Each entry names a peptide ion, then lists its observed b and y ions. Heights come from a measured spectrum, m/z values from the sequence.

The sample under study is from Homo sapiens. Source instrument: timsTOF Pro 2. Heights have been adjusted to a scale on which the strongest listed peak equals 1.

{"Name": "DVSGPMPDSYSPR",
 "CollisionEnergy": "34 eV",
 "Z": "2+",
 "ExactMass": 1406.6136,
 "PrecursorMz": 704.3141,
 "masses": [821.379, 1049.472, 609.299, 1106.494, 1193.526, 302.135, 359.156, 952.419, 522.267, 799.329, 1136.456, 272.172, 1049.424, 359.204, 456.209, 587.249, 724.326, 886.361],
 "heights": [1.00, 0.22, 0.20, 0.17, 0.16, 0.12, 0.12, 0.10, 0.09, 0.08, 0.06, 0.05, 0.04, 0.04, 0.04, 0.03, 0.01, 0.01],
 "annotation": ["y7", "y9", "y5", "y10", "y11", "b3", "b4", "y8", "y4", "b8", "b11", "y2", "b10", "y3", "b5", "b6", "y6", "b9"]}

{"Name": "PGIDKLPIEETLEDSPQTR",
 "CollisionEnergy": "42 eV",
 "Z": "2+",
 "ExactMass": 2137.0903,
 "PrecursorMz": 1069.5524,
 "masses": [624.372, 501.278, 511.287, 1514.733, 588.310, 832.380, 1092.594, 721.424],
 "heights": [1.00, 0.76, 0.70, 0.67, 0.50, 0.31, 0.27, 0.14],
 "annotation": ["b6", "y4", "b5", "y13", "y5", "y7", "b10", "b7"]}

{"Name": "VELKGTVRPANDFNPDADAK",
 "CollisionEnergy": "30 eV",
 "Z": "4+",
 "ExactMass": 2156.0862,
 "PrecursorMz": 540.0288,
 "masses": [640.852, 583.338, 616.294, 844.405, 714.386, 771.407, 218.150, 442.272, 519.241, 333.177, 526.317, 730.337, 883.536, 819.934, 908.453, 727.435, 765.371, 308.650, 628.366, 980.589, 365.672, 229.118, 527.319, 1051.626, 815.895, 404.214, 470.297],
 "heights": [1.00, 0.58, 0.50, 0.44, 0.42, 0.42, 0.38, 0.37, 0.35, 0.33, 0.33, 0.32, 0.28, 0.27, 0.24, 0.23, 0.22, 0.20, 0.20, 0.20, 0.19, 0.19, 0.13, 0.12, 0.10, 0.09, 0.09],
 "annotation": ["b12 2+", "b11 2+", "y6", "y16 2+", "b13 2+", "b14 2+", "y2", "b8 2+", "y5", "y3", "b10 2+", "y7", "b8", "b15 2+", "y17 2+", "b7", "y14 2+", "y6 2+", "b6", "b9", "y7 2+", "b2", "b5", "b10", "y15 2+", "y4", "b4"]}

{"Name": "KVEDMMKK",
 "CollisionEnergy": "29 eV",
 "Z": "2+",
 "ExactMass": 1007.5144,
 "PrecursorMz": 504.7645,
 "masses": [880.427, 781.358, 275.208, 734.321, 537.289, 472.240, 603.281, 652.316, 862.416, 406.248, 357.213],
 "heights": [1.00, 1.00, 0.49, 0.48, 0.38, 0.30, 0.30, 0.29, 0.23, 0.22, 0.15],
 "annotation": ["y7", "y6", "y2", "b6", "y4", "b4", "b5", "y5", "b7", "y3", "b3"]}

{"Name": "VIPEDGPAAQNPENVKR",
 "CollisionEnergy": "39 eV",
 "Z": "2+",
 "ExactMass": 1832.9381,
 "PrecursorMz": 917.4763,
 "masses": [856.464, 611.304, 310.213, 978.489, 1055.559, 1092.532, 554.282, 779.393, 1395.698, 742.421, 1524.740],
 "heights": [1.00, 0.81, 0.79, 0.63, 0.54, 0.54, 0.45, 0.39, 0.23, 0.12, 0.10],
 "annotation": ["y7", "b6", "b3", "b10", "y9", "b11", "b5", "b8", "y13", "y6", "y14"]}

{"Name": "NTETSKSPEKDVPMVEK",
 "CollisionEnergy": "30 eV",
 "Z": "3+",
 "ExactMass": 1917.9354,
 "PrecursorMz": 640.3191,
 "masses": [845.400, 702.385, 787.908, 852.430, 902.953, 817.412, 603.317, 658.820, 276.155, 609.286, 629.821, 945.507],
 "heights": [1.00, 0.83, 0.80, 0.79, 0.77, 0.65, 0.64, 0.60, 0.48, 0.47, 0.37, 0.13],
 "annotation": ["b8", "y6", "y14 2+", "y15 2+", "y16 2+", "y7", "y5", "b12 2+", "y2", "b11 2+", "y11 2+", "y8"]}

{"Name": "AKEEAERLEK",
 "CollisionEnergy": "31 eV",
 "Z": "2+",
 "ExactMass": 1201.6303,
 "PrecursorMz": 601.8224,
 "masses": [1003.505, 745.420, 874.463, 529.262, 545.341, 1056.532, 458.225, 674.383, 927.489, 329.182, 814.405, 276.155, 658.304, 389.239, 1131.600, 200.139],
 "heights": [1.00, 0.49, 0.43, 0.21, 0.21, 0.17, 0.16, 0.16, 0.16, 0.12, 0.12, 0.08, 0.07, 0.06, 0.03, 0.01],
 "annotation": ["y8", "y6", "y7", "b5", "y4", "b9", "b4", "y5", "b8", "b3", "b7", "y2", "b6", "y3", "y9", "b2"]}

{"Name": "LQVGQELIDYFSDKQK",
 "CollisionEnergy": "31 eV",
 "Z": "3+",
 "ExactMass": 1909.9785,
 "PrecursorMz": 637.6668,
 "masses": [835.425, 458.232, 515.746, 757.380, 899.455, 915.457, 1030.484, 242.150, 785.891, 403.266, 526.298, 655.341, 996.536, 752.394, 1256.652, 628.830, 341.218, 768.425, 1143.568, 605.325],
 "heights": [1.00, 0.44, 0.36, 0.34, 0.33, 0.32, 0.29, 0.26, 0.23, 0.21, 0.19, 0.19, 0.16, 0.15, 0.15, 0.12, 0.08, 0.08, 0.05, 0.05],
 "annotation": ["y14 2+", "y7 2+", "y8 2+", "y12 2+", "y15 2+", "y7", "y8", "b2", "y13 2+", "y3", "b5", "b6", "b9", "y6", "y10", "y10 2+", "b3", "b7", "y9", "y5"]}

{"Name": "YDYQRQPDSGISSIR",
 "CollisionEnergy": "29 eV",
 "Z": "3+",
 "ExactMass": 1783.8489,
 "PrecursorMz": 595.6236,
 "masses": [608.326, 705.818, 288.179, 279.098, 753.887, 466.246, 672.355, 834.432, 577.249, 854.379, 1210.512, 719.405, 462.267, 632.373, 1066.459, 575.351, 726.321, 811.400, 1059.543],
 "heights": [1.00, 0.49, 0.49, 0.48, 0.45, 0.44, 0.44, 0.42, 0.37, 0.35, 0.34, 0.33, 0.19, 0.19, 0.19, 0.17, 0.14, 0.07, 0.07],
 "annotation": ["y11 2+", "b12 2+", "y5 2+", "b2", "y13 2+", "y9 2+", "y12 2+", "y8", "b9 2+", "b6", "b10", "y7", "y4", "y6", "b8", "y5", "b5", "y14 2+", "y10"]}

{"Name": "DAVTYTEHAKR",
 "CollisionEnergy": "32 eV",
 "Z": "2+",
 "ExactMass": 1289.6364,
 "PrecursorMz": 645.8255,
 "masses": [640.353, 904.464, 286.140, 511.310, 374.251, 1005.511, 741.400, 988.437, 303.214, 387.187, 550.251],
 "heights": [1.00, 0.97, 0.81, 0.76, 0.67, 0.60, 0.57, 0.53, 0.52, 0.27, 0.27],
 "annotation": ["y5", "y7", "b3", "y4", "y3", "y8", "y6", "b9", "y2", "b4", "b5"]}

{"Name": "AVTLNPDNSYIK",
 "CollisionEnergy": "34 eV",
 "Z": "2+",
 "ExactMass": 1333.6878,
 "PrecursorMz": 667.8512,
 "masses": [836.415, 950.458, 1063.542, 1164.589, 272.160, 260.197, 499.287, 423.260, 385.245, 510.292, 1188.589, 624.335, 739.362, 825.410, 1075.505],
 "heights": [1.00, 0.83, 0.35, 0.22, 0.20, 0.17, 0.15, 0.14, 0.13, 0.10, 0.09, 0.09, 0.06, 0.05, 0.02],
 "annotation": ["y7", "y8", "y9", "y10", "b3", "y2", "b5", "y3", "b4", "y4", "b11", "y5", "y6", "b8", "b10"]}

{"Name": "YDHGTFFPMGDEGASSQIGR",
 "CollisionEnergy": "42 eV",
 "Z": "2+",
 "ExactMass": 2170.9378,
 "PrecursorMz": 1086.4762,
 "masses": [868.362, 416.156, 647.347, 574.226, 1304.590, 1096.456, 1076.497, 721.294],
 "heights": [1.00, 0.67, 0.65, 0.55, 0.39, 0.35, 0.21, 0.17],
 "annotation": ["b7", "b3", "y6", "b5", "y13", "b9", "y11", "b6"]}